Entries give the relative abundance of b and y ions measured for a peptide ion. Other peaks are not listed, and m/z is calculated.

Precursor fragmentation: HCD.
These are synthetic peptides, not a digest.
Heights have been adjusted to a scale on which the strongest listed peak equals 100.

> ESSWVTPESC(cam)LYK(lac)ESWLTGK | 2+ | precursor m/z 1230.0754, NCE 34
147.113; 48 y1+ | 204.134; 40 y2+ |
217.082; 30 b2+ | 304.114; 37 b3+ |
305.182; 95 y3+ | 418.266; 49 y4+ |
691.377; 100 y6+ | 820.420; 72 y7+ |
1020.536; 74 y8+ | 1183.599; 69 y9+

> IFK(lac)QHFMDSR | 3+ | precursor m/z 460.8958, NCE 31
175.119; 15 y1+ | 261.160; 3 b2+ |
262.151; 27 y2+ | 377.178; 4 y3+ |
396.677; 3 y6++ | 461.276; 100 b3+ |
508.218; 5 y4+ | 560.268; 1 b8++ |
560.764; 11 y8++ | 589.334; 1 b4+ |
603.784; 1 b9++ | 634.298; 15 y9++ |
655.287; 7 y5+ | 792.346; 7 y6+ |
920.404; 5 y7+

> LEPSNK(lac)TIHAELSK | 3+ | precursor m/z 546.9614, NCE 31
147.113; 14 y1+ | 234.145; 19 y2+ |
243.134; 77 b2+ | 342.687; 8 y6++ |
347.229; 14 y3+ | 371.193; 3 b6++ |
399.229; 1 y7++ | 449.753; 3 y8++ |
476.271; 8 y4+ | 547.309; 100 y5+ |
549.811; 12 y9++ | 582.306; 22 b10++ |
606.833; 14 y10++ | 650.349; 39 y11++ |
684.367; 15 y6+ | 698.875; 95 y12++ |
703.370; 6 b12++ | 797.452; 9 y7+ |
842.425; 1 b7+ | 898.499; 10 y8+ |
1092.568; 1 b9+ | 1098.615; 5 y9+ |
1163.605; 3 b10+ | 1212.658; 1 y10+ |
1299.690; 1 y11+

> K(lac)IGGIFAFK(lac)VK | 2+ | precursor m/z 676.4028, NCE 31
147.113; 17 y1+ | 246.181; 8 y2+ |
314.207; 32 b2+ | 371.229; 10 b3+ |
428.250; 16 b4+ | 446.297; 19 y3+ |
541.334; 3 b5+ | 576.345; 1 y10++ |
593.366; 32 y4+ | 664.403; 19 y5+ |
759.440; 1 b7+ | 811.471; 21 y6+ |
924.555; 8 y7+ | 981.577; 9 y8+ |
1038.598; 100 y9+ | 1106.625; 1 b9+ |
1151.682; 7 y10+

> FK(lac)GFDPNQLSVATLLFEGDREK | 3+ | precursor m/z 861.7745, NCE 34
147.113; 28 y1+ | 348.192; 92 b2+ |
405.213; 74 b3+ | 432.257; 44 y3+ |
439.706; 17 b7++ | 503.735; 18 b8++ |
604.305; 37 y5+ | 667.309; 44 b5+ |
733.348; 39 y6+ | 880.416; 100 y7+ |
959.007; 34 y17++ | 993.500; 77 y8+ |
1006.463; 20 b8+ | 1106.584; 30 y9+ |
1118.566; 20 y20++ | 1119.547; 16 b9+ |
1207.632; 56 y10+ | 1278.669; 79 y11+ |
1377.737; 34 y12+ | 1464.769; 96 y13+ |
1577.853; 32 y14+

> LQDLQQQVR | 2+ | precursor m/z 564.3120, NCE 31
175.119; 88 y1+ | 242.150; 47 b2+ |
274.187; 9 y2+ | 357.177; 26 b3+ |
402.246; 32 y3+ | 507.770; 7 y8++ |
530.305; 33 y4+ | 598.320; 4 b5+ |
658.363; 27 y5+ | 771.447; 14 y6+ |
854.437; 8 b7+ | 886.474; 100 y7+ |
1014.533; 8 y8+

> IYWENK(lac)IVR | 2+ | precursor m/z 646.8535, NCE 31
175.119; 44 y1+ | 274.187; 7 y2+ |
277.155; 20 b2+ | 351.219; 2 y5++ |
387.271; 9 y3+ | 453.721; 1 b6++ |
508.780; 9 y7++ | 510.263; 3 b7++ |
587.388; 9 y4+ | 590.311; 4 y8++ |
592.277; 2 b4+ | 701.430; 24 y5+ |
706.320; 2 b5+ | 830.473; 47 y6+ |
906.436; 2 b6+ | 1016.552; 100 y7+ |
1118.588; 1 b8+ | 1179.616; 21 y8+

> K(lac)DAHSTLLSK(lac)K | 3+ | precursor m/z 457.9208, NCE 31
147.113; 41 y1+ | 262.627; 28 b4++ |
274.176; 6 y4++ | 306.143; 12 b5++ |
316.150; 5 b2+ | 330.718; 2 y5++ |
347.229; 19 y2+ | 356.667; 26 b6++ |
387.187; 7 b3+ | 413.209; 4 b7++ |
434.261; 83 y3+ | 493.287; 10 y8++ |
524.246; 25 b4+ | 528.806; 6 y9++ |
547.345; 100 y4+ | 586.320; 17 y10++ |
611.278; 6 b5+ | 613.325; 2 b10++ |
660.429; 35 y5+ | 712.326; 21 b6+ |
761.477; 9 y6+ | 825.410; 22 b7+ |
848.509; 10 y7+ | 1025.526; 4 b9+

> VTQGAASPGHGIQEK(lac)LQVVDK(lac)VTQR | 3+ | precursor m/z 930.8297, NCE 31
175.119; 89 y1+ | 201.123; 72 b2+ |
303.178; 22 y2+ | 329.182; 23 b3+ |
386.203; 76 b4+ | 404.225; 19 y3+ |
409.722; 9 y6++ | 457.241; 9 b5+ |
503.294; 8 y4+ | 528.278; 15 b6+ |
615.310; 10 b7+ | 667.328; 9 b14++ |
703.410; 35 y5+ | 767.386; 9 b15++ |
769.384; 18 b9+ | 818.437; 63 y6+ |
823.928; 26 b16++ | 887.958; 10 b17++ |
906.443; 19 b10+ | 917.505; 100 y7+ |
937.492; 3 b18++ | 1011.553; 16 y16++ |
1016.573; 45 y8+ | 1040.063; 36 y17++ |
1044.540; 8 b20++ | 1076.548; 2 b12+ |
1088.590; 43 y18++ | 1144.632; 41 y9+ |
1167.624; 25 y20++ | 1203.143; 8 y21++ |
1231.654; 18 y22++ | 1257.716; 9 y10+ |
1333.650; 11 b14+ | 1457.832; 4 y11+ |
1533.766; 2 b15+ | 1646.850; 3 b16+ |
1714.933; 1 y13+

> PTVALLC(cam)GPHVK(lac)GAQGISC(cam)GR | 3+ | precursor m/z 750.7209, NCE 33
175.119; 38 y1+ | 199.108; 100 b2+ |
298.176; 45 b3+ | 369.213; 49 b4+ |
482.297; 17 b5+ | 748.375; 46 y14++ |
905.426; 23 y9+ | 909.486; 14 b9+ |
1495.743; 22 y14+

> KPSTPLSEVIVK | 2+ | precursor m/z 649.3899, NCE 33
147.113; 78 y1+ | 226.155; 47 b2+ |
246.181; 64 y2+ | 313.187; 5 b3+ |
359.265; 16 y3+ | 414.235; 25 b4+ |
420.727; 16 b8++ | 442.776; 9 y8++ |
458.334; 18 y4+ | 470.261; 16 b9++ |
493.300; 11 y9++ | 585.342; 37 y11++ |
674.408; 13 y6+ | 840.446; 38 b8+ |
884.545; 100 y8+ | 939.515; 77 b9+ |
985.593; 23 y9+ | 1052.599; 72 b10+ |
1072.625; 54 y10+ | 1151.667; 30 b11+ |
1169.678; 100 y11+